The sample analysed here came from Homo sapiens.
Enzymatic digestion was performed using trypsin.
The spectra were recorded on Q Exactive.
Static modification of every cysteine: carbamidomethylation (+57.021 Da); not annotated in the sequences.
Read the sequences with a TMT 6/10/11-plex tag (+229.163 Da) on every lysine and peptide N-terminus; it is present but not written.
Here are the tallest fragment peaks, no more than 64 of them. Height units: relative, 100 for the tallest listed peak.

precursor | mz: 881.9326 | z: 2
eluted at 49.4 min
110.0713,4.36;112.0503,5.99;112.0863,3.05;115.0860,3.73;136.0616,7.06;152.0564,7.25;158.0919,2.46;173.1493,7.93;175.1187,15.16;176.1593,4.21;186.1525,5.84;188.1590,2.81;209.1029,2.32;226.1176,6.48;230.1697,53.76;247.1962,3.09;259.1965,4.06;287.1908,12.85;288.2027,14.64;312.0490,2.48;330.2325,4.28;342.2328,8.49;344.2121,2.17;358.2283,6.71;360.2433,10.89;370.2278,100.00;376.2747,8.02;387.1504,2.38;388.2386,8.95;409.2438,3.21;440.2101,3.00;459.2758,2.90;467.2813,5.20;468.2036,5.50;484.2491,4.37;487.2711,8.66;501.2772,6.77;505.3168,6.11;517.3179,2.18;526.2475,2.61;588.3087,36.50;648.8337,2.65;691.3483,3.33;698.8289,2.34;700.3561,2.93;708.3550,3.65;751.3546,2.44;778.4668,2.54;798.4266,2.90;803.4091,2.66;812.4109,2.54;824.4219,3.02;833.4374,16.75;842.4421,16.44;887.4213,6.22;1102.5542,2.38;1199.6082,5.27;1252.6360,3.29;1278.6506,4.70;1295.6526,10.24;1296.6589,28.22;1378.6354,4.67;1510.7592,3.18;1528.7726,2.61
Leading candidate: GT[+79.9663]PPLTPSDSPQTR (near certain, 98%)
PTMs: phosphorylation on T2 | Formula: C69[13C]4H121N19[15N]O28P | Precursor error: +0.3 ppm | Backbone bonds with an ion: 6 of 13 | Observed mass: 1761.851 Da | Order not shown by the fragments: P3-T6, P7-D9, P11-T13
Assigned peaks:
110.0713,4.36 <n/a>;112.0503,5.99 <n/a>;112.0863,3.05 <R-NH3 immonium>;115.0860,3.73 <n/a>;136.0616,7.06 <n/a>;152.0564,7.25 <n/a>;158.0919,2.46 <y1-NH3>;173.1493,7.93 <n/a>;175.1187,15.16 <y1>;176.1593,4.21 <n/a>;186.1525,5.84 <n/a>;188.1590,2.81 <n/a>;209.1029,2.32 <n/a>;226.1176,6.48 <int. PQ>;230.1697,53.76 <intact tag>;247.1962,3.09 <n/a>;259.1965,4.06 <a1>;287.1908,12.85 <b1>;288.2027,14.64 <n/a>;312.0490,2.48 <n/a>;330.2325,4.28 <n/a>;342.2328,8.49 <n/a>;344.2121,2.17 <n/a>;358.2283,6.71 <n/a>;360.2433,10.89 <n/a>;370.2278,100.00 <b2-H3PO4>;376.2747,8.02 <n/a>;387.1504,2.38 <int. PSDS>;388.2386,8.95 <n/a>;409.2438,3.21 <int. PPLT>;440.2101,3.00 <a2>;459.2758,2.90 <n/a>;467.2813,5.20 <b3-H3PO4>;468.2036,5.50 <b2>;484.2491,4.37 <y4-NH3>;487.2711,8.66 <n/a>;501.2772,6.77 <y4>;505.3168,6.11 <n/a>;517.3179,2.18 <n/a>;526.2475,2.61 <n/a>;588.3087,36.50 <y5>;648.8337,2.65 <n/a>;691.3483,3.33 <n/a>;698.8289,2.34 <n/a>;700.3561,2.93 <n/a>;708.3550,3.65 <n/a>;751.3546,2.44 <n/a>;778.4668,2.54 <b6-H3PO4>;798.4266,2.90 <n/a>;803.4091,2.66 <n/a>;812.4109,2.54 <n/a>;824.4219,3.02 <n/a>;833.4374,16.75 <n/a>;842.4421,16.44 <n/a>;887.4213,6.22 <y8>;1102.5542,2.38 <n/a>;1199.6082,5.27 <n/a>;1252.6360,3.29 <n/a>;1278.6506,4.70 <n/a>;1295.6526,10.24 <y12>;1296.6589,28.22 <n/a>;1378.6354,4.67 <n/a>;1510.7592,3.18 <n/a>;1528.7726,2.61 <n/a>